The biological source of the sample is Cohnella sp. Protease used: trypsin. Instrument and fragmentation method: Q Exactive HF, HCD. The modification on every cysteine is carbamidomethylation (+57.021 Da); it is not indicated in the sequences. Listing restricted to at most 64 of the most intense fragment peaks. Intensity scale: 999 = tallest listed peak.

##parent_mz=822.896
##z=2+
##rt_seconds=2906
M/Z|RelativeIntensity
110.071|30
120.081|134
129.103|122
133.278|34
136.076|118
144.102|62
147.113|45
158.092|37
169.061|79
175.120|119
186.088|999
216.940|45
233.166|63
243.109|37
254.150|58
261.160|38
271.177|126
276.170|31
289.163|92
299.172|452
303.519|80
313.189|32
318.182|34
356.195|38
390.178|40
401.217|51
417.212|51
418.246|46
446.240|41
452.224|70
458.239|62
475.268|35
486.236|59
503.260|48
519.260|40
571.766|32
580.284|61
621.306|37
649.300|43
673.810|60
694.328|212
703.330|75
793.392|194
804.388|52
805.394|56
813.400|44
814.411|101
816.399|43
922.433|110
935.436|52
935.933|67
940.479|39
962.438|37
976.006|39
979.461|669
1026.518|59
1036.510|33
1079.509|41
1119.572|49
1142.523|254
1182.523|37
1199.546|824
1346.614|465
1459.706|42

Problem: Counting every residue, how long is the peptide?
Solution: Length: 14 residues.

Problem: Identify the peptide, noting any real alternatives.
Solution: ANIFGYGEVNQYNR
Confidence: 99%

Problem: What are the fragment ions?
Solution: 120.081 Imm-F | 136.076 Imm-Y | 158.092 a2 | 169.061 b2-NH3 | 175.120 y1 | 186.088 b2 | 233.166 internal IF-CO | 243.109 internal NQ | 261.160 internal IF | 271.177 a3 | 289.163 y2 | 299.172 b3 | 318.182 internal IFG | 418.246 a4 | 446.240 b4 | 452.224 y3 | 475.268 a5 | 486.236 b5-NH3 | 503.260 b5 | 571.766 y9 2+ | 580.284 y4 | 649.300 b6-NH3 | 673.810 y11 2+ | 694.328 y5 | 793.392 y6 | 922.433 y7 | 962.438 y8-NH3 | 979.461 y8 | 1142.523 y9 | 1182.523 y10-NH3 | 1199.546 y10 | 1346.614 y11 | 1459.706 y12

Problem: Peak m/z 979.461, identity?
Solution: For m/z 979.461, the assignment is y8: the last 8 residues (GEVNQYNR), charge 1+.

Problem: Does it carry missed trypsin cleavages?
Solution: Zero missed sites.